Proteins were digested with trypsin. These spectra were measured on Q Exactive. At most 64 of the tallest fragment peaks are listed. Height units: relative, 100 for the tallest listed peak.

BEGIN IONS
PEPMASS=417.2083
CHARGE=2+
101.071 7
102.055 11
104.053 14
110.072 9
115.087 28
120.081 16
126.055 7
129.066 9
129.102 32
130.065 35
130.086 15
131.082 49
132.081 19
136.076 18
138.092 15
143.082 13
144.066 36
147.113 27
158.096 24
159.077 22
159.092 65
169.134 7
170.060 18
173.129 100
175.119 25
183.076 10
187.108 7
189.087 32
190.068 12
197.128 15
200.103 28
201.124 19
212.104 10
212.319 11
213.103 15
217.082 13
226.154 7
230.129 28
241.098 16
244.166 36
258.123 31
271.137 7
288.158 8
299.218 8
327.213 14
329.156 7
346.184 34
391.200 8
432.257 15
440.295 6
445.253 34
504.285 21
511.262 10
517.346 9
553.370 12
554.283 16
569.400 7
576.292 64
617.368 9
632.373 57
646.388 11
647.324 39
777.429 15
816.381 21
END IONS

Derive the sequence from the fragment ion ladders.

Precursor m/z 417.2083 at 2+ works out to 832.402 Da neutral mass.

Stepping through the y ions from the C-terminus, beginning from water plus a proton (19.018):
y1 175.119: +156.101 = R
y ion 346.184: +171.065 = possibly G + N
y ion 445.253: +99.069 = V
y ion 576.292: +131.039 = M
y ion 647.324: +71.032 = A
Mass difference, last y ion to MH+: 186.09 = W

What the steps support is WAMV[gap 171.065]R; they leave the rest open.

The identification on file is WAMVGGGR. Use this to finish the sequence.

171.065: GGG, 171.064 by calculation
Whole peptide: calculated 832.401 Da, measured 832.402.

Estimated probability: 99%
Annotated peaks:
159.092 → immonium W
576.292 → y_6
647.324 → y_7
445.253 → y_5
346.184 → y_4
258.123 → b_2
230.129 → a_2
175.119 → y_1
104.053 → immonium M
329.156 → y_4-17